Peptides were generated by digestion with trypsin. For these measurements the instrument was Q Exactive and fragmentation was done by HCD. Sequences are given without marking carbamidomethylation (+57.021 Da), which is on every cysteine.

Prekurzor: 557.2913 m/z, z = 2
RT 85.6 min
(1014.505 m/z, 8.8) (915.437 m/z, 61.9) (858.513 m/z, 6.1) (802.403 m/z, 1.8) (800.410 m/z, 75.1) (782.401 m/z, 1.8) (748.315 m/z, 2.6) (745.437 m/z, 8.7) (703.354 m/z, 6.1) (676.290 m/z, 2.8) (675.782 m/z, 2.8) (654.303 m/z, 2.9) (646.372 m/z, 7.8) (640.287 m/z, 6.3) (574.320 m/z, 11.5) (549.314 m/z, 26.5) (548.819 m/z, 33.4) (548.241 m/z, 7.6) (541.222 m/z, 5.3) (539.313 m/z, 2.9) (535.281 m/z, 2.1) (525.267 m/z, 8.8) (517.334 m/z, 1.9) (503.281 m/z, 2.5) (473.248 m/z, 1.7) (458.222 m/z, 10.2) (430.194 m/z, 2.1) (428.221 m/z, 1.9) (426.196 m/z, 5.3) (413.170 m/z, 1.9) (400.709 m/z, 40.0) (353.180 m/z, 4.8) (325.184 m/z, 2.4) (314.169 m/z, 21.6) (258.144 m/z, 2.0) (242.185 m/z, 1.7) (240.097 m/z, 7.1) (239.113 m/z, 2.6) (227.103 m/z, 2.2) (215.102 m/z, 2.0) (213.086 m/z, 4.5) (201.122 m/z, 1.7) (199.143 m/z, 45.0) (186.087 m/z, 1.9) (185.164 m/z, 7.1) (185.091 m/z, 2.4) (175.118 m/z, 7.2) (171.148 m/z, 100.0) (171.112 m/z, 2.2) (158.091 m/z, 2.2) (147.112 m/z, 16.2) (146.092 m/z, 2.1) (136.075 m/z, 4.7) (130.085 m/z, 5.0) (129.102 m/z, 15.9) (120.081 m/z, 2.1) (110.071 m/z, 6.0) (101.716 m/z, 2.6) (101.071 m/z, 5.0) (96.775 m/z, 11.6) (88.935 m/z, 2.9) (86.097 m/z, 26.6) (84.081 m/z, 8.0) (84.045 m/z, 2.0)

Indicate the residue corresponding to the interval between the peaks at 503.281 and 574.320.
Gap 71.039: alanine (A), residue mass 71.037.

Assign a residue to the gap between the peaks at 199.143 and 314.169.
For a gap of 115.026, the match is aspartate (D), with residue mass 115.027.

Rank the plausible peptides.
VVDPEAQVEK
Probability correct: 99%

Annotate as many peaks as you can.
y1 (147.112), y4 (503.281), y5 (574.320), y6 (703.354), y7 (800.410), y7^2 (400.709), y8 (915.437), y8^2 (458.222), y9 (1014.505), b2 (199.143), b3 (314.169), y1-18 (129.102), y1-17 (130.085), y2-18 (258.144), y7-18 (782.401), a2 (171.148), DP-28 internal (185.091), DP internal (213.086), VD internal (215.102), PE internal (227.103), PEAQ internal (426.196), PEAQV internal (525.267), PEAQVE internal (654.303), imm. E-18 (84.045), imm. K-17 (84.081), imm. Q (101.071)

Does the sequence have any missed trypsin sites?
Count: 0.